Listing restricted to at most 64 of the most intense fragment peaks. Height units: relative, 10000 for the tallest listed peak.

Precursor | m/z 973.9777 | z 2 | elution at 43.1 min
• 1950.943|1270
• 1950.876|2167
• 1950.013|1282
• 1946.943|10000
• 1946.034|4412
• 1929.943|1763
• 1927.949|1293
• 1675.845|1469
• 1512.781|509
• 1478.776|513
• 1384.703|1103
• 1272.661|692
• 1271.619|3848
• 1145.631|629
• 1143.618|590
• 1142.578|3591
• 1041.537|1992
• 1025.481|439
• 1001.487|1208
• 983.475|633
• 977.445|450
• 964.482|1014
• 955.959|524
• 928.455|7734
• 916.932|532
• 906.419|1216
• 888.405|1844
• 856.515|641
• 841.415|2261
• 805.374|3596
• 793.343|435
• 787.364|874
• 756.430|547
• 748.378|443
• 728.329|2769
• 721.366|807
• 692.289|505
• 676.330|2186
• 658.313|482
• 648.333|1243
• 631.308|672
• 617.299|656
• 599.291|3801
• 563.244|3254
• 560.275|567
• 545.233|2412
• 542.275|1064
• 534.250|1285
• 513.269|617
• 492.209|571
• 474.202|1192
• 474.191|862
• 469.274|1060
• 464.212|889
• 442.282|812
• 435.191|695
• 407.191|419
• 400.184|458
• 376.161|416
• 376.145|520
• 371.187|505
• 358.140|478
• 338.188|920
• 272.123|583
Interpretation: EAAYGALETISLEGGFYR (0.99)
Modified residues: none
Formula: C88H131N21O29
Monoisotopic mass: 1945.9422 Da
Error: -0.7 ppm
Share of listed intensity explained: 68%
Bond coverage: 13 of 17
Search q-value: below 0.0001
Protein: Phosphoribosylamine--glycine ligase (purD, Q9ABD2)
Protein's organism: Caulobacter vibrioides
Measured neutral mass: 1945.941 Da
Order taken from the database: E1-A3, G15-F16, Y17-R18
Peak labels: 338.19 -> y2, 542.28 -> y4, 599.29 -> y5, 728.33 -> y6, 841.42 -> y7, 928.46 -> y8, 1041.54 -> y9, 1142.58 -> y10, 1271.62 -> y11, 1384.70 -> y12, 1512.78 -> y14, 1675.85 -> y15, 272.12 -> b3, 435.19 -> b4, 492.21 -> b5, 563.24 -> b6, 676.33 -> b7, 805.37 -> b8, 906.42 -> b9, 748.38 -> y14-NH3 2+, 474.20 -> b5-H2O, 545.23 -> b6-H2O, 658.31 -> b7-H2O, 787.36 -> b8-H2O, 888.41 -> b9-H2O, 1001.49 -> b10-H2O, 407.19 -> a4, 464.21 -> a5, 648.33 -> a7, 1946.94 -> precursor

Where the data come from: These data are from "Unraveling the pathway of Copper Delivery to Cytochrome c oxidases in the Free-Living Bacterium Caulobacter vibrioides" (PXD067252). Derived from Caulobacter vibrioides NA1000. The sample: strain: NA1000; material: whole cells. For digestion, trypsin was used. Measurements were performed with timsTOF Pro as the instrument.